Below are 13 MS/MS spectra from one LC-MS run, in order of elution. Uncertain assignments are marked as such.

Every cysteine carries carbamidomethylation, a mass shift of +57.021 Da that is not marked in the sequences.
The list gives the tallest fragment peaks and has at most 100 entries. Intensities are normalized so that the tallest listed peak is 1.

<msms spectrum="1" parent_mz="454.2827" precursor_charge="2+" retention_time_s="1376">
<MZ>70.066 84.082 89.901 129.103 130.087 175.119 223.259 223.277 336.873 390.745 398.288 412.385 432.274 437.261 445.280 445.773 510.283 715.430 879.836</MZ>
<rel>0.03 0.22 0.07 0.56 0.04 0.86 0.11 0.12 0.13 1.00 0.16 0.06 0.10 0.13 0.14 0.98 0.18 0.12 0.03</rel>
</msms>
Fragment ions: [(70.066, "P immonium"), (84.082, "K-NH3 immonium"), (175.119, "y1+"), (398.288, "b3+"), (445.280, "p-H2O++"), (445.773, "p-NH3++"), (510.283, "y4+"), (715.430, "b6-H2O+")]
Proposed sequence: KLRHPTR (0.65)
Measured neutral mass: 906.551 Da

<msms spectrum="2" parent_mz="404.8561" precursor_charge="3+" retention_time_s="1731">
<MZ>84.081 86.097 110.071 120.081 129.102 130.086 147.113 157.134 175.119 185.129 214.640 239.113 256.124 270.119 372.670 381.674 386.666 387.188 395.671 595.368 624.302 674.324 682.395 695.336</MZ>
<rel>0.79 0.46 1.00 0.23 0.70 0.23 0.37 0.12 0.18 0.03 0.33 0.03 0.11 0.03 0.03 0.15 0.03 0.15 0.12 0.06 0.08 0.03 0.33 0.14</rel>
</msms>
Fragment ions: [(84.081, "K-NH3 immonium"), (110.071, "H immonium"), (120.081, "F immonium"), (129.102, "y1-H2O+"), (130.086, "y1-NH3+"), (147.113, "y1+"), (239.113, "b2+"), (270.119, "b4++"), (386.666, "b7-H2O++"), (395.671, "b7++"), (674.324, "y6+")]
Proposed sequence: HTYHGGHFEK (0.90)
Error: -0.6 ppm
Cleavages seen: 4 of 9
From protein: DUF1883 domain-containing protein (PP_3825, Q88GA0)
Measured neutral mass: 1211.546 Da
Order taken from the database: H1-T2, Y3-H4, G5-H7, F8-E9

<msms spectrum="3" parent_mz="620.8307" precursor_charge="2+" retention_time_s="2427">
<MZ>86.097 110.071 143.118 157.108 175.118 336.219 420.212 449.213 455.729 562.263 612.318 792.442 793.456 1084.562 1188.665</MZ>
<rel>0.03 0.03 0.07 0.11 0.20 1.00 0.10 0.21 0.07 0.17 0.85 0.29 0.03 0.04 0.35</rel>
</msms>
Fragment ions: [(110.071, "H immonium"), (157.108, "y1-H2O+"), (175.118, "y1+"), (420.212, "b7++"), (449.213, "b3+"), (455.729, "b8++"), (612.318, "p-NH3++"), (792.442, "y8+"), (1084.562, "y10+")]
Proposed sequence: RYEPGVHAVGR (0.99)
Error: -0.3 ppm
Cleavages seen: 5 of 10
From protein: Catabolite repressor-activator, DNA-binding transcriptional dual regulator (cra, Q88PQ6)
Measured neutral mass: 1239.647 Da
Order taken from the database: Y2-E3, P4-H7, V9-G10

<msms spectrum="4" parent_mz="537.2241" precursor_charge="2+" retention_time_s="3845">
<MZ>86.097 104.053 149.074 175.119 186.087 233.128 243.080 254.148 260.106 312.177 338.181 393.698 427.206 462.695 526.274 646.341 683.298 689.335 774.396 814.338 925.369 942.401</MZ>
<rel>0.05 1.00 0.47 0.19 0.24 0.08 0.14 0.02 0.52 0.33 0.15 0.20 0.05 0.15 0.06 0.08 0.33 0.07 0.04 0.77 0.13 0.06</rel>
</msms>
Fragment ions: [(104.053, "M immonium"), (175.119, "y1+"), (243.080, "b2-NH3+"), (260.106, "b2+"), (338.181, "y2+"), (462.695, "y7-H2O++"), (683.298, "y5+"), (814.338, "y6+"), (925.369, "y7-NH3+"), (942.401, "y7+")]
Proposed sequence: MQMSEEYR (0.99)
Error: +1.8 ppm
Cleavages seen: 5 of 7
From protein: Chaperone SurA (surA, Q88QT4)
Measured neutral mass: 1072.434 Da
Order taken from the database: S4-E6

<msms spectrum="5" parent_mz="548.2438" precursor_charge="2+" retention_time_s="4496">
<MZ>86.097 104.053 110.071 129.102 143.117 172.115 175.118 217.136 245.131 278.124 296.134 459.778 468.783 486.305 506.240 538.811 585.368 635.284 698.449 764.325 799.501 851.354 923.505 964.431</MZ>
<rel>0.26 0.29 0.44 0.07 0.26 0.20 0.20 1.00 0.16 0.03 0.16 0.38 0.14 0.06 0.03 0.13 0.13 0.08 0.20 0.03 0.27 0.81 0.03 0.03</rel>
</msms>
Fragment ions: [(86.097, "L/I immonium"), (104.053, "M immonium"), (175.118, "y1+"), (217.136, "a2+"), (245.131, "b2+"), (506.240, "y4+"), (635.284, "y5+"), (764.325, "y6+"), (851.354, "y7+"), (964.431, "y8+")]
Proposed sequence: MLSEEAMER (0.99)
Error: -0.5 ppm
Cleavages seen: 6 of 8
From protein: Exopolyphosphatase (ppx, Q88CG5)
Measured neutral mass: 1094.473 Da
Order taken from the database: A6-E8

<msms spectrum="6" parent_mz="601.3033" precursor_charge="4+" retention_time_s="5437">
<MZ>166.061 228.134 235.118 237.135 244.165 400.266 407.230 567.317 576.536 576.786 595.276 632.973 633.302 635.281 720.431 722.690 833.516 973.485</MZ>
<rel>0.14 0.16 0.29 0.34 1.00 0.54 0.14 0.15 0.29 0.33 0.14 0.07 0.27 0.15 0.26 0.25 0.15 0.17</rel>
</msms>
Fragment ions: [(237.135, "b2+"), (244.165, "y2+"), (407.230, "y3+"), (567.317, "y9++"), (576.536, "y19++++"), (576.786, "y19++++ isotope"), (595.276, "b15+++"), (632.973, "b16+++"), (635.281, "b11++"), (720.431, "y6+"), (722.690, "y18+++"), (833.516, "y7+")]
Proposed sequence: VHCREEASGKDYHLTLVYPK (0.90)
Error: -0.3 ppm
Cleavages seen: 9 of 19
From protein: Regulator of nucleotide diphosphokinase (rnk, Q88CF8)
Measured neutral mass: 2401.184 Da
Order taken from the database: C3-D11, Y12-H13, P19-K20

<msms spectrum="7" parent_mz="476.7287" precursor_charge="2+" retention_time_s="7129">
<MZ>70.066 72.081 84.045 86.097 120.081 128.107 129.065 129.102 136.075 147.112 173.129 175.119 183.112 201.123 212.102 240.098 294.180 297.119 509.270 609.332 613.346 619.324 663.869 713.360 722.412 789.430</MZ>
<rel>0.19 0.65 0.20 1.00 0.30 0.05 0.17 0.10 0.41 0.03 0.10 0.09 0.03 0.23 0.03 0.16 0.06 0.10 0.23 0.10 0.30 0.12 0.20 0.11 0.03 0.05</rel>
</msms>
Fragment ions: [(84.045, "a1+"), (120.081, "F immonium"), (129.102, "y1-H2O+"), (147.112, "y1+"), (212.102, "a2+"), (240.098, "b2+"), (294.180, "y2+"), (297.119, "b3+"), (509.270, "y4+"), (713.360, "y6+")]
Proposed sequence: (pyro)-QQGFTNFK (0.99)
Error: -2.3 ppm
Cleavages seen: 5 of 7
From protein: Tol-Pal system protein TolB (tolB, P0A173)
Measured neutral mass: 951.443 Da
Order taken from the database: Q1-Q2, T5-N6

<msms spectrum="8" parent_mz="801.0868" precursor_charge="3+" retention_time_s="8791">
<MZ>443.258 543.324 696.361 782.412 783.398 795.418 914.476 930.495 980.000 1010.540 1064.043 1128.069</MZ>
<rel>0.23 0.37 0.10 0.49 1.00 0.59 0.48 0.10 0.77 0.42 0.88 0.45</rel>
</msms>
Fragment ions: [(443.258, "y4+"), (696.361, "y12++"), (795.418, "p-NH3+++"), (914.476, "b16++"), (930.495, "y8+"), (980.000, "b17++"), (1010.540, "b9+"), (1064.043, "b19++"), (1128.069, "b20++")]
Proposed sequence: RPLSWVVGDQGIYRAEMPAQK (0.90)
Error: +0.6 ppm
Cleavages seen: 6 of 20
From protein: NADH-quinone oxidoreductase subunit B (nuoB, Q88FH6)
Measured neutral mass: 2400.239 Da
Order taken from the database: R1-D9, Q10-Y13, R14-E16, P18-A19

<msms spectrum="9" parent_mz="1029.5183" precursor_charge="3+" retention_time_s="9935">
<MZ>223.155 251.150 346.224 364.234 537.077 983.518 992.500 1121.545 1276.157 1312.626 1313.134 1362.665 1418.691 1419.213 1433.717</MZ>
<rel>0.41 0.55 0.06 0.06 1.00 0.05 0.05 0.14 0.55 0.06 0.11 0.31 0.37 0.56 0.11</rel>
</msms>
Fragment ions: [(223.155, "a2+"), (251.150, "b2+"), (346.224, "b3-H2O+"), (364.234, "b3+"), (983.518, "b17++"), (992.500, "y10+"), (1121.545, "y11+"), (1312.626, "y24++"), (1313.134, "y24++ isotope"), (1418.691, "y26++"), (1433.717, "y14+")]
Proposed sequence: HILVSSEDKCNELKAQIEAGADFAEIAK (0.90)
Error: -1.9 ppm
Cleavages seen: 6 of 27
From protein: Peptidyl-prolyl cis-trans isomerase C (Rotamase C) (ppiC-II, Q88IC0)
Measured neutral mass: 3085.533 Da
Order taken from the database: H1-I2, S5-K14, A15-I17, A19-K28

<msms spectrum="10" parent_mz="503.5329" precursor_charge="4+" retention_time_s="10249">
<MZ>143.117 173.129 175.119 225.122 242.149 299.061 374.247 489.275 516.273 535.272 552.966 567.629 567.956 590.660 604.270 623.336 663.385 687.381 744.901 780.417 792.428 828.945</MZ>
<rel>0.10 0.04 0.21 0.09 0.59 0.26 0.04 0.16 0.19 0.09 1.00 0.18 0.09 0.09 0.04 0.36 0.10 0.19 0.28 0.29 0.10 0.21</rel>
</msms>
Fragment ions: [(175.119, "y1+"), (225.122, "b2-NH3+"), (242.149, "b2+"), (516.273, "y9++"), (552.966, "y15+++"), (590.660, "y16+++"), (623.336, "y11++"), (687.381, "y12++"), (744.901, "y13++"), (780.417, "y14++"), (828.945, "y15++")]
Proposed sequence: LQLPADKTLAELSGGWRR (0.90)
Error: +0.7 ppm
Cleavages seen: 8 of 17
From protein: ATP-binding protein Uup (uup, Q88L06)
Measured neutral mass: 2010.102 Da
Order taken from the database: L1-Q2, T8-L9, A10-R17

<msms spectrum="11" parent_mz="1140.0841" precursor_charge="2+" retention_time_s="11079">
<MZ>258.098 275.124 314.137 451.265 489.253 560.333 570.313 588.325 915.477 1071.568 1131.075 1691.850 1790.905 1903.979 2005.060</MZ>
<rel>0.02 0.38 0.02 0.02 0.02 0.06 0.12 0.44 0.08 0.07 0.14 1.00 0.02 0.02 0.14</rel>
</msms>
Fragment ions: [(275.124, "b2+"), (451.265, "internal-HTLV"), (489.253, "b4+"), (570.313, "b5-H2O+"), (588.325, "b5+"), (915.477, "y8+"), (1071.568, "y20++"), (1131.075, "p-H2O++"), (1691.850, "y16+"), (1790.905, "y17+"), (1903.979, "y18+"), (2005.060, "y19+")]
Proposed sequence: HHTLVPGGYAFLAPGAEWSLR (0.90)
Error: -4.9 ppm
Cleavages seen: 6 of 20
From protein: S-ureidoglycine aminohydrolase (allE, Q88H35)
Measured neutral mass: 2278.154 Da
Order taken from the database: P6-A13, P14-R21

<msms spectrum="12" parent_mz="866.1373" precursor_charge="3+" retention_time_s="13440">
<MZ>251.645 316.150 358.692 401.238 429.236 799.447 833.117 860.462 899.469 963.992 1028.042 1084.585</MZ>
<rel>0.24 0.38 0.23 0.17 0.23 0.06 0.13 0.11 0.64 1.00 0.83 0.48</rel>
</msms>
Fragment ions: [(251.645, "y4++"), (316.150, "b3+"), (358.692, "y6++"), (401.238, "a4+"), (429.236, "b4+"), (799.447, "b7+"), (860.462, "p-NH3+++"), (899.469, "y16++"), (963.992, "y17++"), (1028.042, "y18++"), (1084.585, "y19++")]
Proposed sequence: VTDILKEGQEVEVLVLDVDNRGR (0.90)
Error: +1.3 ppm
Cleavages seen: 7 of 22
From protein: Polyribonucleotide nucleotidyltransferase (pnp, Q88DW0)
Measured neutral mass: 2595.390 Da
Order taken from the database: V1-D3, G8-D17, V18-D19, N20-R23

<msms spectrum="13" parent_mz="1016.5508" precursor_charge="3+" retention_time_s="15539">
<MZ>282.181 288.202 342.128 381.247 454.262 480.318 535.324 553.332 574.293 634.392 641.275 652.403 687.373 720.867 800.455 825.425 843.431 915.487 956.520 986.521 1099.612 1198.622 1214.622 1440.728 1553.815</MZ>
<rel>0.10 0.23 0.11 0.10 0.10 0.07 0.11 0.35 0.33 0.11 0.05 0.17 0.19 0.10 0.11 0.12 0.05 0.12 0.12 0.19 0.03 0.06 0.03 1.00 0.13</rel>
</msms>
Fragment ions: [(282.181, "internal-PIA"), (288.202, "y2+"), (342.128, "internal-PED"), (381.247, "internal-PIAV"), (454.262, "b5+"), (480.318, "internal-PIAVV"), (535.324, "b6-H2O+"), (553.332, "b6+"), (574.293, "y5+"), (634.392, "b7-H2O+"), (641.275, "internal-PEDIAD"), (652.403, "b7+"), (687.373, "y6+"), (720.867, "y13++"), (800.455, "y7+"), (915.487, "y8+"), (986.521, "y9+"), (1099.612, "y10+"), (1198.622, "y23++"), (1214.622, "y11+"), (1440.728, "y13+"), (1553.815, "y14+")]
Proposed sequence: ATPIAVVPFGLQGGSVLPEDIADIIGNDLR (0.90)
Error: -1.1 ppm
Cleavages seen: 13 of 29
From protein: Tol-Pal system protein TolB (tolB, P0A173)
Measured neutral mass: 3046.631 Da
Order taken from the database: A1-A5, P8-V16, P18-E19, G26-D28, L29-R30

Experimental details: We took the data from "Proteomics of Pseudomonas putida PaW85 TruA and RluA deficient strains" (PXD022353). The sample was taken from Pseudomonas putida KT2440. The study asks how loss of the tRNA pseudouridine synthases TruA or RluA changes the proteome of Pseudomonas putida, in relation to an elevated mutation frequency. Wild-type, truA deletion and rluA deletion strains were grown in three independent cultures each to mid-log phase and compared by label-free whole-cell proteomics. The sample: strain: PaW85 (KT2440 isogenic); material: whole cells; genotype: wild type; medium: M9 glucose + casamino acids; time: mid-log phase. The digest was prepared with trypsin. The instrument used was LTQ Orbitrap XL.